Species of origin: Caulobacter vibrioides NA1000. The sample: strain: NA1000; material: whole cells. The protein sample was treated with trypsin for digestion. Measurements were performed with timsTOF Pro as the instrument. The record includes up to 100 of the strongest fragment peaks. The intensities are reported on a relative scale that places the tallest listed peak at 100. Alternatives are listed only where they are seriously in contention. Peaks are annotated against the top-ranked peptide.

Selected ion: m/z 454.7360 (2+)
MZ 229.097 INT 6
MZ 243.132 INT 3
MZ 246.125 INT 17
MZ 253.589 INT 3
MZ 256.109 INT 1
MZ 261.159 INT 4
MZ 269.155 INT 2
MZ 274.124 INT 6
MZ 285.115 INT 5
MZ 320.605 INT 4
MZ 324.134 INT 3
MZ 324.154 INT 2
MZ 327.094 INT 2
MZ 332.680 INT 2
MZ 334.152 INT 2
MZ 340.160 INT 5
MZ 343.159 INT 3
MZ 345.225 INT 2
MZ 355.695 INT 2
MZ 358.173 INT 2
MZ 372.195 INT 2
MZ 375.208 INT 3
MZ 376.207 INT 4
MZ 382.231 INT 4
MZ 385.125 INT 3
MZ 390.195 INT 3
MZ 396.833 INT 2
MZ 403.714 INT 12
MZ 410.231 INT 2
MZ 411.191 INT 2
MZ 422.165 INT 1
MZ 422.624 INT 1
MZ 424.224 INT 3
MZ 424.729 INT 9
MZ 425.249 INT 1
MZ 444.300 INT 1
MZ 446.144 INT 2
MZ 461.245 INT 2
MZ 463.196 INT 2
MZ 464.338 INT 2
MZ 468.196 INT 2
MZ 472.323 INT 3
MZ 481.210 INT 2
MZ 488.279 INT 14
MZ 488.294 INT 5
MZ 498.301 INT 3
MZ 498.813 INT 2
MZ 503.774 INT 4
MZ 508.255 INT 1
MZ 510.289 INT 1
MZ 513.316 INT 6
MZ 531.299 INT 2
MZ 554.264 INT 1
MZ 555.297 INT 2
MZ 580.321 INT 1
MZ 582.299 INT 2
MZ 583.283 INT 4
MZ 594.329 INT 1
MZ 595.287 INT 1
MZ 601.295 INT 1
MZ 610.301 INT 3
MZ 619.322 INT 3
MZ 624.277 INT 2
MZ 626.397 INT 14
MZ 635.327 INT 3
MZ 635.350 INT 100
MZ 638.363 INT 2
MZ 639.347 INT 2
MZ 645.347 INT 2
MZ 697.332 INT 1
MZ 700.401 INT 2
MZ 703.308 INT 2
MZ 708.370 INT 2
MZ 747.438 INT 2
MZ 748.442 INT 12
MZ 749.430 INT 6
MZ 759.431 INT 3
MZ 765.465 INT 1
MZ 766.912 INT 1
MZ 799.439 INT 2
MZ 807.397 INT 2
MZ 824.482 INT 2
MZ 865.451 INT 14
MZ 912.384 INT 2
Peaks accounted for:
- y4, 488.279
- y5 +F, 635.350
- y6 +L, 748.442
- b2 +C(cam)L, 274.124
- y3-NH3, 358.173
- b2-H2O, 256.109
- a2, 246.125
Putative IDs: {"C(cam)LFLEAR": "75%"}
Observed mass: 907.457 Da